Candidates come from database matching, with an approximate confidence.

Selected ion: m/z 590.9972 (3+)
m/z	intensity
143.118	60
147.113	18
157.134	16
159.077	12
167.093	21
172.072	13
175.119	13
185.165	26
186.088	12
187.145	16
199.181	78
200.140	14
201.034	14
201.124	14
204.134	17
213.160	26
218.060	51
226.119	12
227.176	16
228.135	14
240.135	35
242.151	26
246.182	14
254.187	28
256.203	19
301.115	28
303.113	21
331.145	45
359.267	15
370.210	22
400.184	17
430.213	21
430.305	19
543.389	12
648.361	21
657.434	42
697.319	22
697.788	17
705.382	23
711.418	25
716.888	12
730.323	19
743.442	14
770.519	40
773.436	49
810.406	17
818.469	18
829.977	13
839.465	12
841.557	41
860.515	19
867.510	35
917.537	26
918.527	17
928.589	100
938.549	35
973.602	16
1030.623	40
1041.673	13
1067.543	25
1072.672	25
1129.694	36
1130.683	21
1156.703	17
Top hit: GC[Carbamidomethyl]IVGQDLSALNLALVK
Confidence: firm
Could also be: none in contention
Modifications: carbamidomethylation on C2
Chemical formula: C77H135N21O24S
Calculated monoisotopic mass: 1769.9710 Da
Error: -0.7 ppm
Peak identities:
  928.59 y9
  218.06 b2
  331.15 b3
  657.43 y6
  841.56 y8
  770.52 y7
  301.12 internal-GQD
  430.21 b4
  430.31 y4
  730.32 b7
  147.11 y1
  1156.70 y11
  400.18 internal-VGQD
  359.27 y3
  246.18 y2
  1041.67 y10
  543.39 y5

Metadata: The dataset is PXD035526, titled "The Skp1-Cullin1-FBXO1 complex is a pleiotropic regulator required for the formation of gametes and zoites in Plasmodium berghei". Sample: Plasmodium berghei anka. Formaldehyde-fixed parasites lysed in RIPA, anti-HA magnetic bead immunoprecipitation, on-bead urea reduction/alkylation and trypsin digestion, C18 desalting; nanoLC-ESI-MS/MS DDA on Q Exactive Plus or Orbitrap Fusion Lumos, 90 min C18 gradient. Sample details: strain: ANKA; extract: anti-HA co-immunoprecipitation.